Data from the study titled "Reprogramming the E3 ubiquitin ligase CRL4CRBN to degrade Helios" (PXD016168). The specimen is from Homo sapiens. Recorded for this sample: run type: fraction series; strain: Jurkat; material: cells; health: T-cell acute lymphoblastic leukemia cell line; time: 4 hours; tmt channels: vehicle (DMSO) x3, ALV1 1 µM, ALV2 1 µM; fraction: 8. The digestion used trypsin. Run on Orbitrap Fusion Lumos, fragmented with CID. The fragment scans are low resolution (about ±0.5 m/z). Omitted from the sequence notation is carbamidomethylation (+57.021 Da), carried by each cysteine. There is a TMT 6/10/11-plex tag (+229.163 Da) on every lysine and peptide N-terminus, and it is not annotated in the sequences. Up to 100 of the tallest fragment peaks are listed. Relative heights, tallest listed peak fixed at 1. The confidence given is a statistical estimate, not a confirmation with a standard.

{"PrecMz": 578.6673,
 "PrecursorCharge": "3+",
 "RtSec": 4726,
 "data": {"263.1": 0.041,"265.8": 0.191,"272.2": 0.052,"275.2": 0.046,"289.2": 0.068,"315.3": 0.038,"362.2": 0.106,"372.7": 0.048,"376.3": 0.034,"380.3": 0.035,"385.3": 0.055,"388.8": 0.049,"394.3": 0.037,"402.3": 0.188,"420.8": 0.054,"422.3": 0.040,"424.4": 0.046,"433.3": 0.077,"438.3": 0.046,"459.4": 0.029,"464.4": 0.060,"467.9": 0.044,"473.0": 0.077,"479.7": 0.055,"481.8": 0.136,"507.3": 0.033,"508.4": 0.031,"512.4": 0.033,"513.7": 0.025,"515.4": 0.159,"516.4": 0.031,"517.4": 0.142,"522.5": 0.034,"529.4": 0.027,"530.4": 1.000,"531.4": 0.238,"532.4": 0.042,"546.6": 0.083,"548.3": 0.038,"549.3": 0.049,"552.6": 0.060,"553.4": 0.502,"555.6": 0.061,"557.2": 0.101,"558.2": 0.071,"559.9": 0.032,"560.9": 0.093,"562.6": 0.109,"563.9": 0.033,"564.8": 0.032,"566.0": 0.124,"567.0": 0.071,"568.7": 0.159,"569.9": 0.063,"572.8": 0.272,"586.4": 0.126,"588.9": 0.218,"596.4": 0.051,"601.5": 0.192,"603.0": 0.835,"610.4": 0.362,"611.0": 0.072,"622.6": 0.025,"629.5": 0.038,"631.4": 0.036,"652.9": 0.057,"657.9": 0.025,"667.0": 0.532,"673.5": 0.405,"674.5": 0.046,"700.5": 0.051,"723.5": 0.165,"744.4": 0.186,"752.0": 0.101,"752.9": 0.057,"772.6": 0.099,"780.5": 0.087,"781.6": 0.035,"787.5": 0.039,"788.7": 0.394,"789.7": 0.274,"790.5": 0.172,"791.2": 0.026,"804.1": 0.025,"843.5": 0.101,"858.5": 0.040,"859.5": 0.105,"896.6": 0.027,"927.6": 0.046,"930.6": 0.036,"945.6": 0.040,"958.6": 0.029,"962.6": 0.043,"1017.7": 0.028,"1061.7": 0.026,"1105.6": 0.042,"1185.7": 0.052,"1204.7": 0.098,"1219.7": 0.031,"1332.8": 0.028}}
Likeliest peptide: YRPASASVSALIGGR
Chance of being right: 99%
Could also be: none in contention
Formula: C73[13C]4H129N22[15N]O22
Calculated monoisotopic mass: 1732.9787 Da
Matched intensity: 32%
Backbone bonds with an ion: 12 of 14
Source protein: Isoform Crk-I of Adapter molecule crk (CRK, P46108-2)
Order taken from the database: Y1-R2, P3-A4
Peaks accounted for: 289.2 y3 | 402.3 y4 | 481.8 b7++ | 515.4 y5 | 516.4 y5 isotope | 549.3 b2 | 566.0 b9-H2O++ | 572.8 precursor-H2O+++ | 586.4 y6 | 601.5 b10-H2O++ | 610.4 b10++ | 667.0 b11++ | 673.5 y7 | 674.5 y7 isotope | 723.5 b12++ | 752.0 b13++ | 772.6 y8 | 780.5 b14++ | 858.5 b6-NH3 | 859.5 y9 | 930.6 y10 | 962.6 b7 | 1017.7 y11 | 1061.7 b8 | 1185.7 y13 | 1219.7 b10 | 1332.8 b11